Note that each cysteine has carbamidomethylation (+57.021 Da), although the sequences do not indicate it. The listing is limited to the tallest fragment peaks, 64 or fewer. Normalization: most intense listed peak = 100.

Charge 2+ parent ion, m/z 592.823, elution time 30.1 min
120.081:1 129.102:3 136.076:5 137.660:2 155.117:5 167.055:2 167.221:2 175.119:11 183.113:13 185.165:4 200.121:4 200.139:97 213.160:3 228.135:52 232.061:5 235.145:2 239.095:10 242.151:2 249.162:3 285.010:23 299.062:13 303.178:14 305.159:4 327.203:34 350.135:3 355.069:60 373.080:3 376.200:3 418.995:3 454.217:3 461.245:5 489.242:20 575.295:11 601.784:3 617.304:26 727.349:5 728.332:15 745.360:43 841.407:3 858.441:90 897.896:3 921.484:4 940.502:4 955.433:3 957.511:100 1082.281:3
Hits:
  NIVLQQGEQR (0.99)
Modifications: none
Formula: C49H85N17O17
Calculated mass: 1183.6309 Da
Share of listed intensity explained: 71%
Backbone bonds with an ion: 7 of 9
Protein: Inhibitor of nuclear factor kappa-B kinase subunit beta (IKBKB, O14920)
Protein positions: 150-159
Taxon: Homo sapiens
Measured neutral mass: 1183.631 Da
Residues whose order the peaks leave open: N1-I2, G7-E8
Fragment ions:
120.081 1 ?
129.102 3 ?
136.076 5 ?
137.660 2 ?
155.117 5 ?
167.055 2 ?
167.221 2 ?
175.119 11 y1
183.113 13 ?
185.165 4 internal IV-CO
200.121 4 ?
200.139 97 a2
213.160 3 internal IV
228.135 52 b2
232.061 5 ?
235.145 2 ?
239.095 10 ?
242.151 2 internal LQ
249.162 3 ?
285.010 23 ?
299.062 13 ?
303.178 14 y2
305.159 4 ?
327.203 34 b3
350.135 3 ?
355.069 60 ?
373.080 3 ?
376.200 3 ?
418.995 3 ?
454.217 3 ?
461.245 5 ?
489.242 20 y4
575.295 11 ?
601.784 3 ?
617.304 26 y5
727.349 5 y6-H2O
728.332 15 y6-NH3
745.360 43 y6
841.407 3 ?
858.441 90 y7
897.896 3 ?
921.484 4 ?
940.502 4 ?
955.433 3 ?
957.511 100 y8
1082.281 3 ?

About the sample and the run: Organism: Homo sapiens. Ion dissociation was performed by HCD.